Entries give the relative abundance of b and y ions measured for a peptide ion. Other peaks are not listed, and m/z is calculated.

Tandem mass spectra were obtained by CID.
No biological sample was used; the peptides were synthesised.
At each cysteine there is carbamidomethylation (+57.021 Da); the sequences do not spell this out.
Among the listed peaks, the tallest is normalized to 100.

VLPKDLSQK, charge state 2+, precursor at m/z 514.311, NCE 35
408.235 : 100 [y7^2+]
815.462 : 28 [y7]
475.287 : 6 [y4]
464.777 : 5 [y8^2+]
213.160 : 4 [b2]
553.334 : 4 [b5]
590.314 : 4 [y5]
718.409 : 1 [y6]
881.509 : 1 [b8]

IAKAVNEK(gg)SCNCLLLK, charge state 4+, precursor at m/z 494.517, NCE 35
689.844 : 100 [y10^2+]
621.326 : 81 [y15^3+]
486.365 : 49 [y4]
597.372 : 31 [b6]
483.329 : 30 [b5]
373.281 : 20 [y3]
299.190 : 17 [b6^2+]
460.738 : 17 [y7^2+]
185.128 : 11 [b2]
484.780 : 9 [b8^2+]
745.348 : 9 [b12^2+]
260.197 : 8 [y2]
646.396 : 8 [y5]
801.890 : 7 [b13^2+]
858.432 : 7 [b14^2+]
610.318 : 6 [b15^3+]
443.891 : 5 [b11^3+]
534.929 : 5 [b13^3+]
243.686 : 4 [y4^2+]
554.948 : 4 [y13^3+]
608.311 : 4 [b10^2+]
625.323 : 4 [y9^2+]
665.333 : 4 [b11^2+]
157.115 : 3 [b3^2+]
323.701 : 3 [y5^2+]
405.877 : 3 [b10^3+]
417.218 : 3 [y9^3+]
504.254 : 3 [y8^2+]
528.296 : 3 [b9^2+]
531.269 : 3 [y12^3+]
147.113 : 2 [y1]
187.144 : 2 [y3^2+]
384.261 : 2 [b4]
498.246 : 2 [y11^3+]
572.624 : 2 [b14^3+]
746.866 : 2 [y11^2+]
242.168 : 1 [b5^2+]
313.223 : 1 [b3]
352.533 : 1 [b9^3+]
380.723 : 1 [y6^2+]
760.439 : 1 [y6]

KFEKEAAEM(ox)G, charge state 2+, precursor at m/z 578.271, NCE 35
1027.440 : 100 [y9]
540.755 : 77 [b9^2+]
933.468 : 57 [b8]
804.425 : 31 [b7]
880.372 : 31 [y8]
733.388 : 26 [b6]
223.075 : 23 [y2]
494.192 : 23 [y5]
751.329 : 23 [y7]
533.308 : 20 [b4]
423.154 : 17 [y4]
514.224 : 17 [y9^2+]
405.213 : 14 [b3]
276.171 : 9 [b2]
352.117 : 9 [y3]
467.237 : 9 [b8^2+]
662.351 : 9 [b5]
440.689 : 6 [y8^2+]
623.234 : 6 [y6]

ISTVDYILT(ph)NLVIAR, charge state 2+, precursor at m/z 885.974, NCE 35
359.240 : 100 [y3]
792.414 : 81 [b7]
458.309 : 70 [y4]
979.534 : 39 [y8]
1412.707 : 39 [b12]
1255.681 : 35 [y10]
685.436 : 33 [y6]
866.450 : 32 [y7]
433.728 : 31 [y7^2+]
1313.639 : 30 [b11]
1370.708 : 29 [y11]
1525.791 : 27 [b13]
571.393 : 22 [y5]
1092.618 : 22 [y9]
1596.828 : 17 [b14]
516.266 : 13 [b5]
679.330 : 11 [b6]
1200.555 : 8 [b10]
628.344 : 7 [y10^2+]
785.916 : 7 [y13^2+]
829.432 : 7 [y14^2+]
401.239 : 6 [b4]
735.392 : 5 [y12^2+]
905.498 : 4 [b8]
490.270 : 2 [y8^2+]
1469.776 : 2 [y12]
1086.512 : 1 [b9]

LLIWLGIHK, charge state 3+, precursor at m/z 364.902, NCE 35
433.766 : 100 [y7^2+]
199.132 : 18 [y3^2+]
490.308 : 17 [y8^2+]
227.175 : 13 [b2]
377.224 : 4 [y6^2+]
454.277 : 4 [y4]
567.361 : 4 [y5]

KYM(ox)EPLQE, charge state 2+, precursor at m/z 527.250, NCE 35
906.439 : 100 [b7]
453.723 : 76 [b7^2+]
778.380 : 74 [b6]
568.244 : 63 [b4]
486.256 : 58 [y4]
276.119 : 25 [y2]
439.201 : 24 [b3]
615.298 : 18 [y5]
389.694 : 17 [b6^2+]
665.296 : 5 [b5]
292.166 : 3 [b2]
333.152 : 3 [b5^2+]
762.334 : 2 [y6]
148.060 : 1 [y1]

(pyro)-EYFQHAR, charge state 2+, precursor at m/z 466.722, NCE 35
383.215 : 100 [y3]
246.156 : 39 [y2]
511.274 : 37 [y4]
329.675 : 27 [y5^2+]
687.289 : 17 [b5]
175.119 : 16 [y1]
422.171 : 15 [b3]
758.326 : 9 [b6]
658.342 : 8 [y5]
256.140 : 3 [y4^2+]
275.103 : 2 [b2]
411.206 : 2 [y6^2+]
550.230 : 2 [b4]